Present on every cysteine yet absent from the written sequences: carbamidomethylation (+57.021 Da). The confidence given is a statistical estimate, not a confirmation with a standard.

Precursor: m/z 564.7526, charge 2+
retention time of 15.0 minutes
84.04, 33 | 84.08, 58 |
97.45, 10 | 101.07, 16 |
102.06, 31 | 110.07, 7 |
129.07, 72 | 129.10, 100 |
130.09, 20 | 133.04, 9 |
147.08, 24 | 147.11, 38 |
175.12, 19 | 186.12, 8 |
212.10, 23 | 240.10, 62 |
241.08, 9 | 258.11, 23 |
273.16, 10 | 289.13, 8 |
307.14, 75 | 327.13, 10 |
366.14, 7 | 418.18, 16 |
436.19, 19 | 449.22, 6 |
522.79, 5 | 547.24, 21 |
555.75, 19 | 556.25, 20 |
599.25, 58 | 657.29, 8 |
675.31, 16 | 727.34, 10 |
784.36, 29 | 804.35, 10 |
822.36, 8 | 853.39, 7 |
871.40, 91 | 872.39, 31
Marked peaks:
* 147.11 = y1
* 307.14 = y2
* 436.19 = y3
* 599.25 = y4
* 727.34 = y5
* 784.36 = y6
* 871.40 = y7
* 258.11 = b2
* 822.36 = b7
* 129.10 = y1-H2O
* 130.09 = y1-NH3
* 289.13 = y2-H2O
* 418.18 = y3-H2O
* 853.39 = y7-H2O
* 240.10 = b2-H2O
* 241.08 = b2-NH3
* 327.13 = b3-H2O
* 675.31 = b6-H2O
* 804.35 = b7-H2O
* 102.06 = a1
* 555.75 = precursor-H2O++
* 186.12 = int. GK
* 273.16 = int. SGK
* 84.04 = immonium E-H2O
* 84.08 = immonium K-NH3
* 101.07 = immonium Q
* 133.04 = immonium C(cam)
* 556.25 = precursor-H2O++ iso1
Best match: EQSGKYECK - 99%
Chemical formula: C46H73N13O18S; Calculated mass: 1127.4917 Da; Error: -1.0 ppm; Bonds covered: 7 of 8; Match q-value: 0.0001; Taxon: Mus musculus; Observed mass: 1127.491 Da

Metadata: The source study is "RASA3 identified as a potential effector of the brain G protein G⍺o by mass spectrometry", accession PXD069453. The sample material stems from Mus musculus. Conditions of this sample: material: whole brain lysate immunoprecipitate; treatment: anti-Gαo IP, GTPγS; dose: 100 µM nucleotide; extract: gel plug in-gel tryptic digest. Protease used: trypsin. Spectra were acquired on Q Exactive Plus.